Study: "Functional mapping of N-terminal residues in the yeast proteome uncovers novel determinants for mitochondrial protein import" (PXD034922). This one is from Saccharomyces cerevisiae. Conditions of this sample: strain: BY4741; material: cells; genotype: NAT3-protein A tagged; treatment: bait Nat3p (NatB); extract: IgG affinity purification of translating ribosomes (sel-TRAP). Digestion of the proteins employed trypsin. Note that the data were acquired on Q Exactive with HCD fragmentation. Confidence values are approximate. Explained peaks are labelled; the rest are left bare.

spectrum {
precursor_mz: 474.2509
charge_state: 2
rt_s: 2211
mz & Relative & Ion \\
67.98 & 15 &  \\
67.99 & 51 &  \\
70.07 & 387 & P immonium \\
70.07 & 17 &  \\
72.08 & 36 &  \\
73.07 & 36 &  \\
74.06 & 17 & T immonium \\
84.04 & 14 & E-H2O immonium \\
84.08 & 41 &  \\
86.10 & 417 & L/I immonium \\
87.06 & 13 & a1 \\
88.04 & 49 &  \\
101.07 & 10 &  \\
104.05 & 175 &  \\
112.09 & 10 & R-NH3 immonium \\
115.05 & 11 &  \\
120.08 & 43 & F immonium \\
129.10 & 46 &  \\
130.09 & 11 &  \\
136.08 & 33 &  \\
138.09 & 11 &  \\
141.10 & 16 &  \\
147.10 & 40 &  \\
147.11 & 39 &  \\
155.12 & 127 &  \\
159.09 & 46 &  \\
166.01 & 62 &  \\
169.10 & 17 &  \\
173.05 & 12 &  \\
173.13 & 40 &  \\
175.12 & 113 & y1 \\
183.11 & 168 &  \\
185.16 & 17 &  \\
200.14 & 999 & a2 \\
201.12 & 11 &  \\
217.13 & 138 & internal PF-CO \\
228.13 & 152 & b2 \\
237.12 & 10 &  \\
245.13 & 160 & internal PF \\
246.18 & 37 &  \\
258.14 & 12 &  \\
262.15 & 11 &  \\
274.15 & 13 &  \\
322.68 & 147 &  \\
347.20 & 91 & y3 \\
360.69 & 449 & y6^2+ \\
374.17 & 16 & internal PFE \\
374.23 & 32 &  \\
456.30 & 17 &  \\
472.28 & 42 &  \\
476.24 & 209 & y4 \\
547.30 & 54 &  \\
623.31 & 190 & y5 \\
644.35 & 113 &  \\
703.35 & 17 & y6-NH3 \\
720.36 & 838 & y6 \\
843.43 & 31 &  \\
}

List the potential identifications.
{"NLPFEATR": 0.99}